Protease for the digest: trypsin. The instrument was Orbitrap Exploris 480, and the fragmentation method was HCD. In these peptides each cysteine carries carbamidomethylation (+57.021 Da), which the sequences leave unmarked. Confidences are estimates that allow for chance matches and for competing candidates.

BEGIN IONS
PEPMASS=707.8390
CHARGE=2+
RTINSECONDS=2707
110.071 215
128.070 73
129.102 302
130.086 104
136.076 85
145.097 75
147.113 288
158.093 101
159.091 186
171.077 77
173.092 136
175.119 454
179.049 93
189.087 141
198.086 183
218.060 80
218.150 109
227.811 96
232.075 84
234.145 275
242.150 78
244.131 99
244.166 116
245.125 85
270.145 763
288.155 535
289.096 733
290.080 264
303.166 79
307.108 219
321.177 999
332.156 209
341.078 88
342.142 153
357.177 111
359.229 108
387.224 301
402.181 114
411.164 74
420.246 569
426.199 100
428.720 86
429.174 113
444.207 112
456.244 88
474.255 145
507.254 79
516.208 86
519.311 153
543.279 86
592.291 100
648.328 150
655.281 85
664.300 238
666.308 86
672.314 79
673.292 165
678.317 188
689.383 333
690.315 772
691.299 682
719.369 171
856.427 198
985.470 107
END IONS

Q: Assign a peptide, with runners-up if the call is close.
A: TAAWEHAGGNTTAK [0.99]

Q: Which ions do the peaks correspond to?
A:
147.113	y1
218.150	y2
420.246	y4
648.328	y7
719.369	y8
856.427	y9
428.720	y9++
985.470	y10
173.092	b2
244.131	b3
129.102	y1-H2O
130.086	y1-NH3
145.097	a2
110.071	imm(H)
159.091	imm(W)

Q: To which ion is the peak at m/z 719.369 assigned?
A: It is y8 at m/z 719.369: the last 8 residues (AGGNTTAK), charge 1+.